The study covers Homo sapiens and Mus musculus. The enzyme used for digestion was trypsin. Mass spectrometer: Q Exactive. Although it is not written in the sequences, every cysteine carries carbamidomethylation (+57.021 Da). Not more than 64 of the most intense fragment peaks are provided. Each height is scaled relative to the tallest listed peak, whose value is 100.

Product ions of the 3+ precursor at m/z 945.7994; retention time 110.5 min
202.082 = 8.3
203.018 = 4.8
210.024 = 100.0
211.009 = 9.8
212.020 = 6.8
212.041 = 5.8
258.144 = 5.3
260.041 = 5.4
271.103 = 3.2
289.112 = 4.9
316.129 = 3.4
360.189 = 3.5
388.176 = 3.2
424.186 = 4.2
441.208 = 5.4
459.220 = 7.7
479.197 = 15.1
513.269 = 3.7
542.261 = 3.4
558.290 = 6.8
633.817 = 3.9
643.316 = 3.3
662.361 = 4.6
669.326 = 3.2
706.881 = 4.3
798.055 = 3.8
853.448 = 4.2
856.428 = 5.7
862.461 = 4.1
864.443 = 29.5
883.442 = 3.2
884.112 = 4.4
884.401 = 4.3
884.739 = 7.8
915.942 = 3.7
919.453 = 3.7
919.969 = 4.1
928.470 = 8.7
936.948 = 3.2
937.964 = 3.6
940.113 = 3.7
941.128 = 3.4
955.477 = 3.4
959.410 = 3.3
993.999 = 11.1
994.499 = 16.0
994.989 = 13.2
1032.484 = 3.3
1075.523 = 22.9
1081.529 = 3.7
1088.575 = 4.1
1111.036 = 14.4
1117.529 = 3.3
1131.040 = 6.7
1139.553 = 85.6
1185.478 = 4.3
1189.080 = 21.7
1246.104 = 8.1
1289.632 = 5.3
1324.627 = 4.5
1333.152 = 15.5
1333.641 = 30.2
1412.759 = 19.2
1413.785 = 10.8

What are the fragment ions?
542.261 -> y4 | 643.316 -> y5 +T | 919.453 -> y7 +YL | 864.443 -> y15++ | 928.470 -> y16++ +Q | 993.999 -> y17++ +M | 1075.523 -> y18++ +Y | 1111.036 -> y19++ +A | 1139.553 -> y20++ +G | 1189.080 -> y21++ +V | 1246.104 -> y22++ +N | 1289.632 -> y23++ +S | 1333.152 -> y24++ +S | 258.144 -> b3 +AVS | 459.220 -> b5 +SN | 558.290 -> b6 +V | 1333.641 -> b14 | 388.176 -> y3-NH3 | 919.969 -> y16-NH3++ | 1131.040 -> y20-NH3++ | 1324.627 -> y24-NH3++ | 441.208 -> b5-H2O | 669.326 -> b8-NH3 | 940.113 -> p-NH3+++ | 202.082 -> SN internal | 271.103 -> SSN-H2O internal | 289.112 -> SSN internal | 994.499 -> y17++ 13C

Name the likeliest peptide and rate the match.
AVSSNVGAYMQPGARENIAYLTHTER, probability 0.99